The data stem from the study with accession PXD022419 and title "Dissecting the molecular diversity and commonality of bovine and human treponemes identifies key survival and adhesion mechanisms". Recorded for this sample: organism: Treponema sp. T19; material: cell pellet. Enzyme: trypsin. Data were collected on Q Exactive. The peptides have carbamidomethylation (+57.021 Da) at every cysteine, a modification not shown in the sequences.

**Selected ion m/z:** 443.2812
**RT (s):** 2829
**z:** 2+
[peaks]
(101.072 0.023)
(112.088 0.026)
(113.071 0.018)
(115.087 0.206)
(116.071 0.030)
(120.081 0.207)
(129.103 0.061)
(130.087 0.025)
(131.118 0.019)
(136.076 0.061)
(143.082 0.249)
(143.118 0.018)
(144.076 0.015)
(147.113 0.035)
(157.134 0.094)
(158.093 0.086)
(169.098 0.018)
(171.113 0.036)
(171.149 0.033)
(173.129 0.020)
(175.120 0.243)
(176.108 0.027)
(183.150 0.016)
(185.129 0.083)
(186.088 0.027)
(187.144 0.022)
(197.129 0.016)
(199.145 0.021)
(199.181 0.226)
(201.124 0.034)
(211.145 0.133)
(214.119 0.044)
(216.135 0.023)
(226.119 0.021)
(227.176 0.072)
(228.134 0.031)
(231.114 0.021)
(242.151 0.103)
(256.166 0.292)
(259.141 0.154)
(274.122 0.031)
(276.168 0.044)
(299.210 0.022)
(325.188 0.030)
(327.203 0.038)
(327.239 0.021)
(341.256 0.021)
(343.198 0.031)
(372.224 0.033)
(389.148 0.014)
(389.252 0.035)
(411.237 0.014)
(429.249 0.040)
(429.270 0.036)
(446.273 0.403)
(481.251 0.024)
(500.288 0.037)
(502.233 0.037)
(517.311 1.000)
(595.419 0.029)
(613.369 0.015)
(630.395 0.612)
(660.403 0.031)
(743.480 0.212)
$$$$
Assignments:
mz,ion
175.120,y1
276.168,y2
389.252,y3
446.273,y4
517.311,y5
630.395,y6
743.480,y7
143.082,b2
256.166,b3
158.093,y1-NH3
259.141,y2-NH3
372.224,y3-NH3
429.249,y4-NH3
500.288,y5-NH3
613.369,y6-NH3
115.087,a2
143.118,internal GL-CO
157.134,internal AL-CO
171.113,internal GL
185.129,internal AL
199.181,internal LL-CO
227.176,internal LL
242.151,internal LAG
343.198,internal AGLT
112.088,imm(R-NH3)
What it could be: {"AALLAGLTR": "secure, 99%"}
Mods: none
Calculated monoisotopic mass: 884.5444 Da
Precursor error: +3.9 ppm
Backbone bonds with an ion: 7 of 8
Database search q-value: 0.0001
Order not fixed by the main ion series: none